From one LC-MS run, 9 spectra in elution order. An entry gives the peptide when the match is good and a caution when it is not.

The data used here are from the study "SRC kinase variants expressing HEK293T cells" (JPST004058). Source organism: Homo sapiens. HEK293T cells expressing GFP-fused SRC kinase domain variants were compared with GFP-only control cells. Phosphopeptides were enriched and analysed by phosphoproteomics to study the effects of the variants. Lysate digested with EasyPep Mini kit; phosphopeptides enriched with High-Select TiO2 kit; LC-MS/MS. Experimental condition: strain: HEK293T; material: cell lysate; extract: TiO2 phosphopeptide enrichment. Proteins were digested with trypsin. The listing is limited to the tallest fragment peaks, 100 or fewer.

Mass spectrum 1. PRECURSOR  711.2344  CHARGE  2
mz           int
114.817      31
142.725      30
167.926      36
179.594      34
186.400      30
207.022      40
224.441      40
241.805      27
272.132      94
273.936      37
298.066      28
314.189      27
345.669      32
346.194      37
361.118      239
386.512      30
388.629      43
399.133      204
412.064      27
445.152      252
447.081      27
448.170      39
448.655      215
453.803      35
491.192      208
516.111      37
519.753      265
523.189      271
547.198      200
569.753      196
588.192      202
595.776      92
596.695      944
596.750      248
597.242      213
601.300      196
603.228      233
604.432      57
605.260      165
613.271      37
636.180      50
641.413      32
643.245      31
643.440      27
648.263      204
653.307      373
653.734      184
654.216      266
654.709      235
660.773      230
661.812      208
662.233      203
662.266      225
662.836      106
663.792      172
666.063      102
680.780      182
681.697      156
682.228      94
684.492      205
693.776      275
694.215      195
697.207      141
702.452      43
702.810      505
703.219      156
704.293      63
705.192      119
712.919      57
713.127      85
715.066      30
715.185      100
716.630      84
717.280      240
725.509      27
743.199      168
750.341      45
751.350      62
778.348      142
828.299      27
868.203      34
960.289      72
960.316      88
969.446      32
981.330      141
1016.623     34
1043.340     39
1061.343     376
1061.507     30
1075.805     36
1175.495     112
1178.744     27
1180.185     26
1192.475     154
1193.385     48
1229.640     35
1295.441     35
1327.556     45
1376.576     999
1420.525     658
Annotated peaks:
y2-NH3: 272.13
b3: 361.12
y8-NH3^2: 588.19
y8^2: 596.70
y4: 603.23
y9^2: 654.22
p-H3PO4^2: 662.23
b5: 705.19
y5: 717.28
y6: 960.29
y7-H2O: 1043.34
y7: 1061.34
Peptide: NDMTY[Phospho]NY[Phospho]ANR
Estimated confidence: 99%
Mods: phosphorylation on Y5 and phosphorylation on Y7 | Chemical formula: C52H78N16O25P2S | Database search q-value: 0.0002 | Organism: Homo sapiens

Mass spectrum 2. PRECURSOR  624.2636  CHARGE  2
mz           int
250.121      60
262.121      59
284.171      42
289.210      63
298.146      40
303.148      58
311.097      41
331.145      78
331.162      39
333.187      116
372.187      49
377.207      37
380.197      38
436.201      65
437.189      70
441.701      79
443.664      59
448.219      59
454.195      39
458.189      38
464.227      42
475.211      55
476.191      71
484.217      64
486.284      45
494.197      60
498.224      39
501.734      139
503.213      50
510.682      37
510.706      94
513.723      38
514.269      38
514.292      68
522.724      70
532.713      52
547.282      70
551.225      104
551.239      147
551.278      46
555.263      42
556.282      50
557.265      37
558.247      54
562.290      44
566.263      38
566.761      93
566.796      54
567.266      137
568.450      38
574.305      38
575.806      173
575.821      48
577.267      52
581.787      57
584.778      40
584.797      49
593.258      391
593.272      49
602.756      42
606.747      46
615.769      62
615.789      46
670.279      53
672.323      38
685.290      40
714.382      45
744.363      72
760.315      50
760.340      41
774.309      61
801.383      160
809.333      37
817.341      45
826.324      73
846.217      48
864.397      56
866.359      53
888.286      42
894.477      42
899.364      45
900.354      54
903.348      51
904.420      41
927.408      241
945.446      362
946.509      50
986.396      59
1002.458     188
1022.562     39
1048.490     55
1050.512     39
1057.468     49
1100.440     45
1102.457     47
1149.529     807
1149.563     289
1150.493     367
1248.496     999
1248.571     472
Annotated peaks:
b3: 262.12
b4-H2O: 331.15
y3: 333.19
y4: 448.22
y11-H3PO4^2: 501.73
y5: 547.28
y7-H3PO4: 744.36
y8-H3PO4: 801.38
b9-H3PO4: 817.34
y8: 899.36
y10-H3PO4: 945.45
y9: 986.40
y11-H3PO4: 1002.46
y11: 1100.44
Peptide: FGGSGS[Phospho]QVDSAR
Estimated confidence: 90%
Mods: phosphorylation on S6 | Chemical formula: C47H75N16O22P | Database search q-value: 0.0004 | Organism: Homo sapiens

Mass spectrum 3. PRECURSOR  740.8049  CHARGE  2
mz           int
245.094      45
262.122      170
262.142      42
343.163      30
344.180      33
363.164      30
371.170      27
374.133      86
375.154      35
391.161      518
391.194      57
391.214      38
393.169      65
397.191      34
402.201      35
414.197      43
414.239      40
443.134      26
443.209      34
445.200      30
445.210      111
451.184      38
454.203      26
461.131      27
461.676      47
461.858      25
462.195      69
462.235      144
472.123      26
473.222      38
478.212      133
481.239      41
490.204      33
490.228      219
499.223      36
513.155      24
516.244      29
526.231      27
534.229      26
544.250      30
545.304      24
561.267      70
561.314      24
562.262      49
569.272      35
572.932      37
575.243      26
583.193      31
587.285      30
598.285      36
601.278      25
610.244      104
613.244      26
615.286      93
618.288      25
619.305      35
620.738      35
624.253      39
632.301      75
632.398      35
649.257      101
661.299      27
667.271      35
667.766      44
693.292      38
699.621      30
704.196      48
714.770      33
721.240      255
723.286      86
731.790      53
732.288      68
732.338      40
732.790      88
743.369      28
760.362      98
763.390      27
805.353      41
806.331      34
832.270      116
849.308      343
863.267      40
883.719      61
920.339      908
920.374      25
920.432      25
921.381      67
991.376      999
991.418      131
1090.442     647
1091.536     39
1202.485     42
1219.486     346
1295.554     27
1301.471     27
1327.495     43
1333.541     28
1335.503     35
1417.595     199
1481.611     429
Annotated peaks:
b2-NH3: 245.09
b2: 262.12
y2: 262.14
int(NEV): 343.16
a3: 363.16
b3-NH3: 374.13
b3: 391.16
int(NEVA): 414.20
int(AQY[Phospho]): 443.13
a4: 462.24
y4: 478.21
b4: 490.23
b5-NH3: 544.25
b5: 561.27
y10^2: 610.24
b6-NH3: 615.29
b6: 632.30
y11^2: 667.27
y5: 721.24
p-H2O^2: 731.79
p-NH3^2: 732.29
p-NH3^2 M+1: 732.79
b7: 760.36
y6-NH3: 832.27
y6: 849.31
y7: 920.34
y8: 991.38
b9: 1090.44
y10-NH3: 1202.49
b10: 1219.49
y11: 1333.54
Peptide: FNEVAAQY[Phospho]SEDK
Estimated confidence: 99%
Mods: phosphorylation on Y8 | Chemical formula: C61H90N15O26P | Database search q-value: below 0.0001 | Organism: Homo sapiens

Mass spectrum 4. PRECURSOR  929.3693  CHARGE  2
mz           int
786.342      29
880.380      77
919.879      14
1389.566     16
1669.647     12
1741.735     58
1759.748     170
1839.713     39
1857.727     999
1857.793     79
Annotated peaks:
y13-H3PO4^2: 786.34
p-H3PO4^2: 880.38
y11: 1389.57
y13: 1669.65
p: 1857.73
Peptide: TSS[Phospho]LENHDQMSVNC[Carbamidomethyl]R
Estimated confidence: 55%
Other candidates: TSSLENHDQMS[Phospho]VNC[Carbamidomethyl]R (confidence 5%); something unlisted (confidence 40%)
The peaks do not settle the modification site.

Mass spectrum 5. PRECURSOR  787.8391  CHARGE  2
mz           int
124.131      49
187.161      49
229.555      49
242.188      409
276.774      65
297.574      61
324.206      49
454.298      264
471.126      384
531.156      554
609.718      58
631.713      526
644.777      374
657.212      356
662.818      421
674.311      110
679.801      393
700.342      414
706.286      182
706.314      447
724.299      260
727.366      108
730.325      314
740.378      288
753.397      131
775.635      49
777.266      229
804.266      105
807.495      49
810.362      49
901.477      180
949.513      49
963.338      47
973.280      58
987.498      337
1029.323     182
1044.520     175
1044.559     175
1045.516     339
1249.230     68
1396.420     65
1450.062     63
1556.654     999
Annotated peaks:
y2-H2O: 242.19
b4: 531.16
y12^2: 679.80
y13^2: 730.33
y7: 753.40
b7-H2O: 804.27
y9: 987.50
y10: 1044.52
Peptide: DTAY[Phospho]GSFQNGHGIK
Estimated confidence: 90%
Mods: phosphorylation on Y4 | Chemical formula: C65H96N19O25P | Organism: Homo sapiens

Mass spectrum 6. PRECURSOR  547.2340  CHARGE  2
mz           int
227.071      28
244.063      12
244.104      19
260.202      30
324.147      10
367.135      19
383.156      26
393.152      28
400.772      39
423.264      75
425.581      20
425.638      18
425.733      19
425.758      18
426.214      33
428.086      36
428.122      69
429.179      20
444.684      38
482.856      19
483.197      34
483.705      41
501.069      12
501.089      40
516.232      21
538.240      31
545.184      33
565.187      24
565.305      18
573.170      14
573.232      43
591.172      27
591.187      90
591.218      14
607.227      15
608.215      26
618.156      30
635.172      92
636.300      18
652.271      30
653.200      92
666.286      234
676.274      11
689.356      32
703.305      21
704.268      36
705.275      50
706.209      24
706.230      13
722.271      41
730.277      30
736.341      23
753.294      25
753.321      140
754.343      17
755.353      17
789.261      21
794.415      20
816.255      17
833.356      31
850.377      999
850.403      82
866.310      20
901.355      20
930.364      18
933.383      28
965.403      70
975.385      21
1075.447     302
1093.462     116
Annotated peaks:
y2: 260.20
y3: 423.26
int(PSY[Phospho]): 428.12
y7^2: 483.20
int(PSY[Phospho]Y): 591.19
b5-H2O: 653.20
y4: 666.29
int(PSY[Phospho]YL): 704.27
y5: 753.32
b6-H2O: 816.26
y6-NH3: 833.36
y6: 850.38
y7: 965.40
p: 1093.46
Peptide: QDPSY[Phospho]YLK
Estimated confidence: 90%
Other candidates: QDPSYY[Phospho]LK (confidence 10%)
The peaks do not settle the modification site.
Mods: phosphorylation on Y5 | Chemical formula: C47H69N10O18P | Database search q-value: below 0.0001 | Organism: Homo sapiens

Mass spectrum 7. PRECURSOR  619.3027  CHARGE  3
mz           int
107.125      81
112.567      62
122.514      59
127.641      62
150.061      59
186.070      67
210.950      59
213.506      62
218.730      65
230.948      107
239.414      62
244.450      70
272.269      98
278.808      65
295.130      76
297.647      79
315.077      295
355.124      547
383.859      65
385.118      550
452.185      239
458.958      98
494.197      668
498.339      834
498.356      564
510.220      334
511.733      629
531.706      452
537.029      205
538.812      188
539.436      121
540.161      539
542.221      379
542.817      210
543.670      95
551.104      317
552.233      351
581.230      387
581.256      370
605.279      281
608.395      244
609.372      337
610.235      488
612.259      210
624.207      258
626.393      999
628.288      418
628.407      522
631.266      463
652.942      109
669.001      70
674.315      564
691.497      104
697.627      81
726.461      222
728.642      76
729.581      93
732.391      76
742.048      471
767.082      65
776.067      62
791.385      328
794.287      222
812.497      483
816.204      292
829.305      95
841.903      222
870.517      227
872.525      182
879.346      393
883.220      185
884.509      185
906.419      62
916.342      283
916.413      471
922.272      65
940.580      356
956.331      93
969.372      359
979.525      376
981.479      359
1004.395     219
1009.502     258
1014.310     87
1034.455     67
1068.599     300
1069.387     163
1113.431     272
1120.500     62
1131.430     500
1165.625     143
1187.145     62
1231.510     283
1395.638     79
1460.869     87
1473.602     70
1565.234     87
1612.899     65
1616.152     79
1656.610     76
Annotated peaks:
y4: 498.34
b5-H2O: 542.22
y5-NH3: 609.37
y5: 626.39
y7: 812.50
b7: 916.34
b8-H2O: 969.37
b10-H2O: 1113.43
b10: 1131.43
Peptide: STQQDIY[Phospho]AGSVQPILR
Estimated confidence: 55%
Other candidates: S[Phospho]TQQDIYAGSVQPILR (confidence 20%); ST[Phospho]QQDIYAGSVQPILR (confidence 10%)
The peaks do not settle the modification site.
Organism: Homo sapiens

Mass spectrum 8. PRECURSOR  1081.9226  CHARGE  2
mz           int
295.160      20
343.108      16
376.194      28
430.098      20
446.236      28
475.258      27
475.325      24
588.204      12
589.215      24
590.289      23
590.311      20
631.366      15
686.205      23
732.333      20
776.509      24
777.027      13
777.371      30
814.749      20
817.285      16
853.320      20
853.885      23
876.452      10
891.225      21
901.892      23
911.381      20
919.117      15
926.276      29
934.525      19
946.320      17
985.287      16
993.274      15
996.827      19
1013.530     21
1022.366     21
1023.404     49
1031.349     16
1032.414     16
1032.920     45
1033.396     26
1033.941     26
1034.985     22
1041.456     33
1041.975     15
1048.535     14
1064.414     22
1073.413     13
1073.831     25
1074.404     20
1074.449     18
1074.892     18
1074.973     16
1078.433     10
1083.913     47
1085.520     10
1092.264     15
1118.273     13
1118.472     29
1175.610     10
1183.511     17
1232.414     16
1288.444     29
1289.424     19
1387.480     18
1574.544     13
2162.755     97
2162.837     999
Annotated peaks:
b2: 343.11
y3: 376.19
y4: 475.26
b5: 588.20
y5: 590.29
b8: 817.29
b9: 946.32
y17-H2O^2: 1023.40
p-H3PO4^2: 1032.92
p-NH3^2: 1073.41
y8: 1118.47
b12: 1387.48
p: 2162.84
Peptide: VY[Phospho]ASSGDGEVY[Phospho]VWDVNSR
Estimated confidence: 90%
Mods: phosphorylation on Y2 and phosphorylation on Y11 | Chemical formula: C88H129N23O37P2 | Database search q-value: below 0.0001 | Organism: Homo sapiens

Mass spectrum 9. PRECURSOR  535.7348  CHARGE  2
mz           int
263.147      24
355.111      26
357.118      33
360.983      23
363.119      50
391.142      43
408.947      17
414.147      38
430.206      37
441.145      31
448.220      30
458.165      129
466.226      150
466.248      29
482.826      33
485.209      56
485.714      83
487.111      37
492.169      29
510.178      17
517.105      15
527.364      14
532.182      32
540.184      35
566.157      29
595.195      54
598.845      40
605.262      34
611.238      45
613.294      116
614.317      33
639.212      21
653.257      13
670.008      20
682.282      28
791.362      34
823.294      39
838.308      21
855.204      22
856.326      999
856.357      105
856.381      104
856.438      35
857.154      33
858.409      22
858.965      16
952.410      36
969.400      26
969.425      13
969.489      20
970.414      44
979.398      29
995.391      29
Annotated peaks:
int(IY[Phospho]): 357.12
y4-H2O: 448.22
b3: 458.17
y4: 466.23
y7^2: 485.21
int(Y[Phospho]FFG): 595.20
y5: 613.29
y6-H2O: 838.31
y6: 856.33
y7: 969.40
Peptide: TIY[Phospho]FFGDK
Estimated confidence: 99%
Mods: phosphorylation on Y3 | Chemical formula: C49H68N9O16P | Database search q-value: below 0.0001 | Organism: Homo sapiens